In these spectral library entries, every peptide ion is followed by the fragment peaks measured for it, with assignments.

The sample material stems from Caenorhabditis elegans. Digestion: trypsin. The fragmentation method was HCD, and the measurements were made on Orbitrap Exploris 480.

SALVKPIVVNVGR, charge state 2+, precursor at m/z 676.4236
129.102 23
159.077 5 b2
175.119 2 y1
185.165 2
220.655 2
227.139 4
228.169 10 int. VK
265.686 2
270.216 2
272.159 49 b3
272.195 3
343.235 7 a4
371.229 14 b4
427.267 4 y8²⁺
482.810 2
491.312 13 y9²⁺
543.456 2
544.320 4 y5
597.393 2 y11²⁺
612.339 2
643.389 4 y6
735.332 2
756.469 2 y7
853.520 100 y8
981.617 23 y9
1080.699 6 y10
1081.688 4
Assignment confidence: very high, 99%